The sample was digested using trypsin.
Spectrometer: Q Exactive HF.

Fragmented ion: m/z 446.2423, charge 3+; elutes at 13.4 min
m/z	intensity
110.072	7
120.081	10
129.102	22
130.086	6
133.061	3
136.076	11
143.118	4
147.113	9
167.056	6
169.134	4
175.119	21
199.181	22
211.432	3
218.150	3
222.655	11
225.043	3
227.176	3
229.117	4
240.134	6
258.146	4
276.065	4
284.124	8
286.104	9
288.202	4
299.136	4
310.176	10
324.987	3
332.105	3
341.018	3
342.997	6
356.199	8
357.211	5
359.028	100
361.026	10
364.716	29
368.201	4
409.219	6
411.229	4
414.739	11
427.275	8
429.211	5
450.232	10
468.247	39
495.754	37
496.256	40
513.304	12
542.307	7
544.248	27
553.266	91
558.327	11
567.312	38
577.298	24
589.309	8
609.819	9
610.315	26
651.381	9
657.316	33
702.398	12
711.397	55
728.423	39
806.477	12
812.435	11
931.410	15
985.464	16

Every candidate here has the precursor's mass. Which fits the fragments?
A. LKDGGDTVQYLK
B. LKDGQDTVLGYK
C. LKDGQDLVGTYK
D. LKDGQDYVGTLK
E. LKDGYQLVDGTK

C (LKDGQDLVGTYK). b and y ions with a match: 2 for A, 4 for B, 7 for C, 3 for D and 3 for E.

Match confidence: confident, 99%
Annotated peaks:
129.102 → y1-H2O
130.086 → y1-NH3
136.076 → imm(Y)
147.113 → y1
310.176 → y2
357.211 → b3
411.229 → y3
450.232 → y4-H2O
468.247 → y4
567.312 → y5
657.316 → b6